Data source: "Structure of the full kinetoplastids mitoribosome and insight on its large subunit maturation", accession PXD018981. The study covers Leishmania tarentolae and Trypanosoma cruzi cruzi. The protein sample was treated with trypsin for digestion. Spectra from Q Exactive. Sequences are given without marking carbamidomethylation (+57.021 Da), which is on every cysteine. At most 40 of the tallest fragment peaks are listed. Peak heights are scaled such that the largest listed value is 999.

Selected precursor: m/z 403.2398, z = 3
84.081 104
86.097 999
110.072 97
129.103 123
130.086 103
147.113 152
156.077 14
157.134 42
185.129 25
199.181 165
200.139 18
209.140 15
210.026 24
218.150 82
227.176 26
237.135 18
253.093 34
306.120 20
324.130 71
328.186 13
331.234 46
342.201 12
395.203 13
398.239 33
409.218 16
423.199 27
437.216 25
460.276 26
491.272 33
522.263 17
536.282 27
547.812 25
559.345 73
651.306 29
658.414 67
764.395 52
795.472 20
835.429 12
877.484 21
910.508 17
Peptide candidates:
  ILADHVVELAK, confident
Mods: none
Molecular formula: C55H94N14O16
Calculated monoisotopic mass: 1206.6972 Da
Error: +0.3 ppm
Intensity explained: 92%
Bonds covered: 10 of 10
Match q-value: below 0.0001
Protein: 50s ribosomal protein L17, putative (LtaPh_1601600, A0A640KIQ7)
Protein positions: 176-186
Neutral mass: 1206.698 Da
Fragment annotation:
84.08  imm(K-NH3)
86.10  imm(L/I)
110.07  imm(H)
129.10  y1-H2O
130.09  y1-NH3
147.11  y1
157.13  int LA-CO
185.13  int LA
199.18  a2
200.14  y2-H2O
209.14  int HV-CO
218.15  y2
227.18  b2
237.14  int HV
253.09  int DH
324.13  int ADH
328.19  int VVE
331.23  y3
342.20  int VEL
398.24  y7++
423.20  int ADHV
437.22  int LADH
460.28  y4
491.27  y9++
547.81  y10++
559.35  y5
658.41  y6
795.47  y7
877.48  b8
910.51  y8